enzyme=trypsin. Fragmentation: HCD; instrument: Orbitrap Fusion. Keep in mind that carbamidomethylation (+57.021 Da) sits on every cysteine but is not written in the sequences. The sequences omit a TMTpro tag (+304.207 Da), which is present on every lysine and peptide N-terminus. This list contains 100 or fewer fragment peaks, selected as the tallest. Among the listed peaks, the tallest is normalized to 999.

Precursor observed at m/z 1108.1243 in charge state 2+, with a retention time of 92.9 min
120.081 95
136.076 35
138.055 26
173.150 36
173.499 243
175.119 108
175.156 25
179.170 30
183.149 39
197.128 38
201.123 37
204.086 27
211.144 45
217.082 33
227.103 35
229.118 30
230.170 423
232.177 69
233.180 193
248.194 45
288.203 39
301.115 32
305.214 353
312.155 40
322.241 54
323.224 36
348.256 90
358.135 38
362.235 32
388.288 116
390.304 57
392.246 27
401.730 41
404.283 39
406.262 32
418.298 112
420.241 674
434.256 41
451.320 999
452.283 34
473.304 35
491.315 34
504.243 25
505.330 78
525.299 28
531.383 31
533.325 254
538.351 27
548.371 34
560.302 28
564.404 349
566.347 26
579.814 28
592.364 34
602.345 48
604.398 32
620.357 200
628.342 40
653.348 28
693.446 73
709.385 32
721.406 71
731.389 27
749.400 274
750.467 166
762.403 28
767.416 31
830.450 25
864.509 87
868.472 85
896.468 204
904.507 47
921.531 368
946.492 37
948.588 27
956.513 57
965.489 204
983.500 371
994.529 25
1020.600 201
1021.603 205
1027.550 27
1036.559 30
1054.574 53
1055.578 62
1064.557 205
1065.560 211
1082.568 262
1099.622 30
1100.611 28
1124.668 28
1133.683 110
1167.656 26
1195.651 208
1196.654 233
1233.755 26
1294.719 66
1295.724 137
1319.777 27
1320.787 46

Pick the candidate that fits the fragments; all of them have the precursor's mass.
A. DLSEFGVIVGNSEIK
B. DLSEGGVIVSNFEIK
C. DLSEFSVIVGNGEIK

C: DLSEFSVIVGNGEIK. Looking at matched b and y ions, we get 9 for A, 7 for B and 18 for C.

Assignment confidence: 99%
Fragment assignments: 451.320 y1, 420.241 b1, 983.500 b6, 921.531 y6, 305.214 cleaved tag, 564.404 y2, 749.400 b4, 1082.568 b7, 533.325 b2, 1196.654 b8 isotope, 1065.560 b7-H2O isotope, 1195.651 b8, 1064.557 b7-H2O, 1021.603 y7 isotope, 965.489 b6-H2O, 896.468 b5, 1020.600 y7, 620.357 b3, 750.467 y4, 1133.683 y8, 120.081 imm(F), 864.509 y5, 868.472 a5, 505.330 a2, 693.446 y3, 721.406 a4, 1294.719 b9, 1055.578 a7 isotope, 1054.574 a7, 602.345 b3-H2O, 904.507 y6-NH3, 358.135 int. GNGE, 201.123 int. LS, 592.364 a3, 217.082 int. SE, 301.115 int. NGE, 1099.622 p-NH3++, 1319.777 y10, 731.389 b4-H2O, 392.246 a1, 1167.656 a8